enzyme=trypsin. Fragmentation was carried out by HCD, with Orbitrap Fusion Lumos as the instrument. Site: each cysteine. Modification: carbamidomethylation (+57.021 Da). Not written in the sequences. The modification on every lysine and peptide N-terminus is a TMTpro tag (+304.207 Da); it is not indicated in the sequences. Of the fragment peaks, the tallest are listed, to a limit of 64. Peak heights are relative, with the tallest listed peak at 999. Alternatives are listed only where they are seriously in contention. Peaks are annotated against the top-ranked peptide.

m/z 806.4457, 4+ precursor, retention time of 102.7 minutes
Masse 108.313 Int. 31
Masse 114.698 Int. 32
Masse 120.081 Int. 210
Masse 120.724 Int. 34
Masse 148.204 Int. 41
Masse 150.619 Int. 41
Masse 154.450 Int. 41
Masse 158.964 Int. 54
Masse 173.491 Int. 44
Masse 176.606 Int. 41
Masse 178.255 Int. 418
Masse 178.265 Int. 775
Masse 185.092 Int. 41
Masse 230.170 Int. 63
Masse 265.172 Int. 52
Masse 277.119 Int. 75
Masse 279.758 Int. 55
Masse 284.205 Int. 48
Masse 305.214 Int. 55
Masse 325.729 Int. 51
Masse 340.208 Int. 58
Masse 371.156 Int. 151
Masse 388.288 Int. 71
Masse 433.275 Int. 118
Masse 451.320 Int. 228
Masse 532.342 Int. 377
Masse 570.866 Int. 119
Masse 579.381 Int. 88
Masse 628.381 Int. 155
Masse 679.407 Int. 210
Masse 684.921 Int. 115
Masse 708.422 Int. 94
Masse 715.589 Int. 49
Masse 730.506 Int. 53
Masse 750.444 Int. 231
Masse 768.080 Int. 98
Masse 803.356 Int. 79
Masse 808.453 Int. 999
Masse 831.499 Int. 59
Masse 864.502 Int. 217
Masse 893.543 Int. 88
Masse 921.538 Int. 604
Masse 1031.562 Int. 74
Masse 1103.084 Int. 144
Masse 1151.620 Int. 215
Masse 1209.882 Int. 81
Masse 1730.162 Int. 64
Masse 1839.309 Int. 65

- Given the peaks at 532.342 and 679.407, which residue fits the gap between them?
  Spacing 147.065 -> phenylalanine (F), residue mass 147.068.

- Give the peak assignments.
  120.081: imm. F, 185.092: int PS, 277.119: int FE, 305.214: intact tag, 371.156: int PSGE, 433.275: b1, 451.320: y1, 532.342: b2, 570.866: y4 2+, 579.381: y2, 628.381: y5 2+, 679.407: b3, 684.921: y6 2+, 708.422: y3, 750.444: y7 2+, 768.080: y15 3+, 808.453: b4, 864.502: y9 2+, 893.543: a5, 921.538: b5, 1103.084: y14 2+, 1151.620: y15 2+

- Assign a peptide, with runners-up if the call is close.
  * QVFEIPSGEGFLDMIDKEQK | 0.99

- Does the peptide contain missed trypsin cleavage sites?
  Total missed: 1 (after K17).

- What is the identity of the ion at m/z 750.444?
  You are looking at y7 2+ at m/z 750.444, which corresponds to the last 7 residues (MIDKEQK), charge 2+.

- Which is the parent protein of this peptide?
  Phosducin-like protein (Pdcl, Q9DBX2), residues 160 to 179.

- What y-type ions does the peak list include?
  y1, y2, y3, y4, y5, y6, y7, y9, y14 and y15.